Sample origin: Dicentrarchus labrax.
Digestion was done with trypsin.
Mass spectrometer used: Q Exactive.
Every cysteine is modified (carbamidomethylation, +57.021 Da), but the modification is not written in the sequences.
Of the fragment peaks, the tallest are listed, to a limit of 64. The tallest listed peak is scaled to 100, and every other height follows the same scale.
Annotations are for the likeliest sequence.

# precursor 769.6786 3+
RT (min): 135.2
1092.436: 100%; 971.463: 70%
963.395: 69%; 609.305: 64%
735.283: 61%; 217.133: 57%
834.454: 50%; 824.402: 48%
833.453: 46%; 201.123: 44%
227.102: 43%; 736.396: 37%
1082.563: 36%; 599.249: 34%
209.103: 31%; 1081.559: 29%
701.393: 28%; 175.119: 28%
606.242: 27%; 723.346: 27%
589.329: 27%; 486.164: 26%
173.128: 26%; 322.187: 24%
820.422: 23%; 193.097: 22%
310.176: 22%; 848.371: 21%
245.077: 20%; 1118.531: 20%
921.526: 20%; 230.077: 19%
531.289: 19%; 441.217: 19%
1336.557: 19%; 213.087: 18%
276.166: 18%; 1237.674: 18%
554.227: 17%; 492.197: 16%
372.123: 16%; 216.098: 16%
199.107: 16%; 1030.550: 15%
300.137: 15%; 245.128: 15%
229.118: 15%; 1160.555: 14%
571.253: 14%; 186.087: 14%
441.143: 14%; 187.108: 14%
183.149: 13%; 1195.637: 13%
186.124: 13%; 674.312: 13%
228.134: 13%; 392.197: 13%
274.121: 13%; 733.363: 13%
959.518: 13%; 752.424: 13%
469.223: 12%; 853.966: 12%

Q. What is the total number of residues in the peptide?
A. 19 amino acid residues.

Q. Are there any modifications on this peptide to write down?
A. Yes. What should be reported: cyclisation to pyroglutamate on the N-terminus.

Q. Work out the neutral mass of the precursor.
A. The calculation (m/z − 1.00728) × 3 returns 2306.014 Da.

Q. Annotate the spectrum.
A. 1092.44: b9, 971.46: y8, 963.40: b8, 609.31: y5, 735.28: b6, 824.40: y7, 606.24: b5, 723.35: y6, 310.18: y2, 848.37: b7, 1118.53: y9, 441.22: y3, 1336.56: b11, 492.20: b4, 300.14: int. PAM, 392.20: int. PFF

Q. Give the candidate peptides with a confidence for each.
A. [Gln->pyro-Glu]-QWGHNELDEPFFTNPAMYK
Estimated confidence: 99%

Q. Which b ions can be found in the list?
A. b4, b5, b6, b7, b8, b9 and b11.